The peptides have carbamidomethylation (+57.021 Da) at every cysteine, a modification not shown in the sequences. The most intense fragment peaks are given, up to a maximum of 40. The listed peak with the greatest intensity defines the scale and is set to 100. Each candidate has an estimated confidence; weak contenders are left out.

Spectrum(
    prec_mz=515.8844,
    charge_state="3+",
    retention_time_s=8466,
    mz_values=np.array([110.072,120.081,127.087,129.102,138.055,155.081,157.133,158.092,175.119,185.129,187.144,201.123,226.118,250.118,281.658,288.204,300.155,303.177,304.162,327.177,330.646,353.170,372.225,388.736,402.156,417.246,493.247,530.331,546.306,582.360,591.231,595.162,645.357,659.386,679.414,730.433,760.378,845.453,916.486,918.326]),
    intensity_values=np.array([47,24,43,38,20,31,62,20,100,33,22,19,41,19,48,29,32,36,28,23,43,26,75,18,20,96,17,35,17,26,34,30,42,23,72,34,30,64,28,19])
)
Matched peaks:
y1-NH3+	158.09
y1+	175.12
y2+	304.16
b3-H3PO4+	327.18
b7-H3PO4++	402.16
y3+	417.25
y4+	530.33
b5-H3PO4+	591.23
y5+	645.36
y6+	760.38
Likeliest peptide: TRS(+79.97)PS(+79.97)PDDILER
ID confidence: 80%
Could also be: T(+79.97)RSPS(+79.97)PDDILER [15%]
Organism: Homo sapiens

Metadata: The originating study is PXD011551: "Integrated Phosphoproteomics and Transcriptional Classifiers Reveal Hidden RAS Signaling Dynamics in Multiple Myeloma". The sample material stems from Homo sapiens. Recorded for this sample: health: multiple myeloma; strain: AMO-1; extract: phosphopeptide enrichment (Fe3+-IMAC). The sample was digested using trypsin. Data were collected with HCD fragmentation on Q Exactive Plus.